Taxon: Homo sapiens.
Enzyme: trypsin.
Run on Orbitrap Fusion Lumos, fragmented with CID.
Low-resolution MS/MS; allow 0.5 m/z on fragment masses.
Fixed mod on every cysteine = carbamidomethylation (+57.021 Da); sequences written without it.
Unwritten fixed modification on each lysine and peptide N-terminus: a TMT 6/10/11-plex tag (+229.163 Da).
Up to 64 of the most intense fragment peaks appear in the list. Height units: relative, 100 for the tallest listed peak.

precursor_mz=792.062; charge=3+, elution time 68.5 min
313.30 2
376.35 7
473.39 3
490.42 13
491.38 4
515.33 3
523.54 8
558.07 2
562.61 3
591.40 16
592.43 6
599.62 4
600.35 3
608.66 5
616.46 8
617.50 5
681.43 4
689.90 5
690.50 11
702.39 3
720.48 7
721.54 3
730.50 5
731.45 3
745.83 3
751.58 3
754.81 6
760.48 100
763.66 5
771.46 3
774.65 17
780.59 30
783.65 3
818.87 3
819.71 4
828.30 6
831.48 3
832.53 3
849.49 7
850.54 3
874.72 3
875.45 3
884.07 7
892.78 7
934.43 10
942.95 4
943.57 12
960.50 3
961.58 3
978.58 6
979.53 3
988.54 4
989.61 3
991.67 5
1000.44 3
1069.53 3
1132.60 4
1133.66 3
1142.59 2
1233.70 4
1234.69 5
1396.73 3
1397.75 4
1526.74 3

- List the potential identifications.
    CLINSGNGSTYEEETNK	99%

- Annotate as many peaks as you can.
  y1 (376.35), y2 (490.42), y3 (591.40), y4 (720.48), y5 (849.49), y6 (978.58), b3 (616.46), b4 (730.50), b7 (988.54), b9 (1132.60), b10 (1233.70), b11 (1396.73), b15++ (942.95), y2-NH3 (473.39), y5-H2O (831.48), y5-NH3 (832.53), y6-NH3 (961.58), b11-H2O++ (689.90), y2 isotope (491.38), y3 isotope (592.43), y4 isotope (721.54), b4 isotope (731.45), y5 isotope (850.54), y6 isotope (979.53), b7 isotope (989.61)

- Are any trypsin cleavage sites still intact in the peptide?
  Zero missed sites.

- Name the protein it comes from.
  Coiled-coil domain-containing protein 82 (CCDC82, Q8N4S0), residues 99 to 115.

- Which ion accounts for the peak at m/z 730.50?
  The peak at m/z 730.50 belongs to b4, i.e. the first 4 residues (CLIN), charge 1+.

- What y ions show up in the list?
  y1, y2, y3, y4, y5 and y6.